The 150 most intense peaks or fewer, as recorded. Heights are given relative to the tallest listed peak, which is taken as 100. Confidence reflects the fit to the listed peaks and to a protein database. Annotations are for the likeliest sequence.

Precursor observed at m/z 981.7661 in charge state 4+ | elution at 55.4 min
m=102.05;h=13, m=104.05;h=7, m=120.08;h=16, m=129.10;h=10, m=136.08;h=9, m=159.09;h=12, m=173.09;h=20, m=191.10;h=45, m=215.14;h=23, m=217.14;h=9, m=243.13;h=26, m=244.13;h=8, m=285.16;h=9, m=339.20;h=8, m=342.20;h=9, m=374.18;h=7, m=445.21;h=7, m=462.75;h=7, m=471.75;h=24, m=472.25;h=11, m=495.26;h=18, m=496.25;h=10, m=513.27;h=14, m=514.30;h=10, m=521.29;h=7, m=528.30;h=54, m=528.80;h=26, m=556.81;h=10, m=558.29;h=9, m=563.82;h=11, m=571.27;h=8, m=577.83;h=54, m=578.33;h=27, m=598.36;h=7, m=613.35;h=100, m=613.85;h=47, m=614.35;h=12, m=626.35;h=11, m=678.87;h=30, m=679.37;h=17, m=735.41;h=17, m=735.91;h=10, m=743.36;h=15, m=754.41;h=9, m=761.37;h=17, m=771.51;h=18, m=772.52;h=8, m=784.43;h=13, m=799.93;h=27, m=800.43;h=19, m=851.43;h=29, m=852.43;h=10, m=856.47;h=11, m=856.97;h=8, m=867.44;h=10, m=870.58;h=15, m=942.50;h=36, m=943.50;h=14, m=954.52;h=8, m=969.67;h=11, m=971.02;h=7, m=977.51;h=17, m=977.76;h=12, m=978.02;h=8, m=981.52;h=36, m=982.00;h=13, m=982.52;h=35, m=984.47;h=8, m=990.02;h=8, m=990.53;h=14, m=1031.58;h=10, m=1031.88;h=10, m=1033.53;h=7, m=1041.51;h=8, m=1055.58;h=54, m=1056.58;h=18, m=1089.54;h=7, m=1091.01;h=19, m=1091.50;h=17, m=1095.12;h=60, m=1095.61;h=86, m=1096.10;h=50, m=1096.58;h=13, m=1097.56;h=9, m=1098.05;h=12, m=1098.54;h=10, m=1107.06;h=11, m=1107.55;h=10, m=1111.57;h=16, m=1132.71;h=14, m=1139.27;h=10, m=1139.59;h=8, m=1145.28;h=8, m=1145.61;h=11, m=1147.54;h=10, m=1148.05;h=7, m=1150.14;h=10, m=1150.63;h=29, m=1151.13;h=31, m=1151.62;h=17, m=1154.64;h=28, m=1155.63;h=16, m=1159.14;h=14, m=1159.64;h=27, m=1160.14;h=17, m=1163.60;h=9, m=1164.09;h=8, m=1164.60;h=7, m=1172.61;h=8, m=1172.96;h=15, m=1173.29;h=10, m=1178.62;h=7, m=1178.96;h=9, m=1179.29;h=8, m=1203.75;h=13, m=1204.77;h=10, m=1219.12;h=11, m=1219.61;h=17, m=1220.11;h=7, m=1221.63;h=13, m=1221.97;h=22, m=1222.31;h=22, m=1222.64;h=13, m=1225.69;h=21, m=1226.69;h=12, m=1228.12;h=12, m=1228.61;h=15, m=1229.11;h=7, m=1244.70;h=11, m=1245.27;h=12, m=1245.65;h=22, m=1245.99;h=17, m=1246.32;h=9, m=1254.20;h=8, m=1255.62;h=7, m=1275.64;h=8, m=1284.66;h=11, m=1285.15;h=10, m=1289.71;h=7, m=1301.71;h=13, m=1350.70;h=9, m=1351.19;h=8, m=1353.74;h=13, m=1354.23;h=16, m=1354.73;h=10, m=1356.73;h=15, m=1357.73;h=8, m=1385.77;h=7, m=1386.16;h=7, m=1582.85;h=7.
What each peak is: 191.10 y2; 761.37 y8; 1107.06 y21^2+; 1163.60 y22^2+; 1228.12 y23^2+; 1284.66 y24^2+; 784.43 b7; 942.50 b9; 471.75 b9^2+; 1055.58 b10; 528.30 b10^2+; 577.83 b11^2+; 1225.69 b12; 613.35 b12^2+; 1356.73 b13; 678.87 b13^2+; 735.41 b14^2+; 799.93 b15^2+; 856.47 b16^2+; 1353.74 b25^2+; 1178.62 b33^3+; 1221.63 b34^3+; 173.09 y2-H2O; 244.13 y3-H2O; 743.36 y8-H2O; 1275.64 y24-H2O^2+; 462.75 b9-H2O^2+; 977.51 p-NH3^4+; 215.14 LT internal; 374.18 MIE internal; 445.21 AMIE internal; 571.27 PATTEA internal; 102.05 E immonium; 104.05 M immonium; 472.25 b9^2+ isotope; 528.80 b10^2+ isotope; 578.33 b11^2+ isotope; 613.85 b12^2+ isotope; 614.35 b12^2+ 2nd isotope; 679.37 b13^2+ isotope; 735.91 b14^2+ isotope; 800.43 b15^2+ isotope; 856.97 b16^2+ isotope; 943.50 b9 isotope; 977.76 p-NH3^4+ isotope; 978.02 p-NH3^4+ 2nd isotope; 1056.58 b10 isotope; 1107.55 y21^2+ isotope; 1178.96 b33^3+ isotope; 1179.29 b33^3+ 2nd isotope; 1221.97 b34^3+ isotope; 1222.31 b34^3+ 2nd isotope; 1222.64 b34^3+ 3rd isotope; 1226.69 b12 isotope; 1228.61 y23^2+ isotope; 1229.11 y23^2+ 2nd isotope; 1354.23 b25^2+ isotope; 1354.73 b25^2+ 2nd isotope; 1357.73 b13 isotope
Best candidate: LGQRLTDSALVAMIEIIDLPREAAEKEEAPATTEATA, fairly confident
Modified residues: none; Chemical formula: C168H283N45O60S; Calculated monoisotopic mass: 3923.0198 Da; Matched intensity: 46%; Bond coverage: 14 of 36; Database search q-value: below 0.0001; Protein: Large ribosomal subunit protein bL17 (rplQ, B2UL54); Species: Akkermansia muciniphila; Observed mass: 3923.035 Da
Apparently also in the isolation window: EIVNGIQPIAFENAGWAYVVGAAIAIKK, charge 3, m/z 981.55; its peaks: 243.13 b2; 342.20 b3; 513.27 b5; 626.35 b6; 754.41 b7; 771.51 y8; 1132.71 y11; 1203.75 y12

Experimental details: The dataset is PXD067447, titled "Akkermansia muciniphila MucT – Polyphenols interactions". Sample source (organism): Akkermansia muciniphila ATCC BAA-835. Recorded for this sample: strain: MucT (ATCC BAA-835); material: cells; medium: basal medium; treatment: vehicle control; time: 12 h. Peptides were produced with trypsin as the protease. Which instrument and fragmentation? Orbitrap Exploris 480 and HCD.